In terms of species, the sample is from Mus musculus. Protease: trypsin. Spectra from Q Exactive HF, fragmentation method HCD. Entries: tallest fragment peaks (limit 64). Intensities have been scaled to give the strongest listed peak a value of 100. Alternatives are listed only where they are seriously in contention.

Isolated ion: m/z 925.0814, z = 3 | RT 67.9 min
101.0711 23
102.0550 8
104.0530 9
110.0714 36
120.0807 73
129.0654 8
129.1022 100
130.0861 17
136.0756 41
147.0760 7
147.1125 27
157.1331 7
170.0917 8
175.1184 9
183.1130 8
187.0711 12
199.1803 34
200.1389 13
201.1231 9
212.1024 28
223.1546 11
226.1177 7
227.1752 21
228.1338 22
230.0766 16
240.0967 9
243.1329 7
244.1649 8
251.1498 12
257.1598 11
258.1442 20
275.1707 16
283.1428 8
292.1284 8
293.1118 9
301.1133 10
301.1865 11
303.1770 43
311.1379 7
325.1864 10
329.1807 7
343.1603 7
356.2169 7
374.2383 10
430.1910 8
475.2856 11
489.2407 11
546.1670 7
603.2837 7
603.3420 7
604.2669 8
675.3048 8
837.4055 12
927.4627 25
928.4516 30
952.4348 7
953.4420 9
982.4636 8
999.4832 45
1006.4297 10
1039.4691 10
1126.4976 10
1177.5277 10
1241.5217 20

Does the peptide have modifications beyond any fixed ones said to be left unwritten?
Yes, this peptide carries deamidation on N18 and oxidation on M20.

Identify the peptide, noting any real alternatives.
1) LLEDGEDFSLNDALDSSN[Deamidated]SM[Oxidation]QTVQK - very strong

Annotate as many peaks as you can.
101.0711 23 Q immonium
102.0550 8 E immonium
104.0530 9 M immonium
110.0714 36 ?
120.0807 73 F immonium
129.0654 8 ?
129.1022 100 y1-18
130.0861 17 y1-17
136.0756 41 ?
147.0760 7 ?
147.1125 27 y1
157.1331 7 ?
170.0917 8 ?
175.1184 9 ?
183.1130 8 ?
187.0711 12 ?
199.1803 34 a2
200.1389 13 ?
201.1231 9 ?
212.1024 28 ?
223.1546 11 ?
226.1177 7 ?
227.1752 21 b2
228.1338 22 ?
230.0766 16 ?
240.0967 9 ?
243.1329 7 ?
244.1649 8 ?
251.1498 12 ?
257.1598 11 y2-18
258.1442 20 y2-17
275.1707 16 y2
283.1428 8 ?
292.1284 8 ?
293.1118 9 ?
301.1133 10 internal NDA
301.1865 11 ?
303.1770 43 ?
311.1379 7 ?
325.1864 10 ?
329.1807 7 internal QTV
343.1603 7 internal LND
356.2169 7 b3
374.2383 10 y3
430.1910 8 internal SLND
475.2856 11 y4
489.2407 11 ?
546.1670 7 ?
603.2837 7 ?
603.3420 7 y5
604.2669 8 ?
675.3048 8 ?
837.4055 12 y7
927.4627 25 ?
928.4516 30 ?
952.4348 7 y8
953.4420 9 y8 iso1
982.4636 8 ?
999.4832 45 ?
1006.4297 10 b9
1039.4691 10 y9
1126.4976 10 y10
1177.5277 10 y11-64
1241.5217 20 y11

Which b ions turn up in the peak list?
b2, b3 and b9.

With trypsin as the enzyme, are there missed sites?
There are none.

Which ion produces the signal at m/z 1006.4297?
m/z 1006.4297 represents b9, namely the first 9 residues (LLEDGEDFS), charge 1+.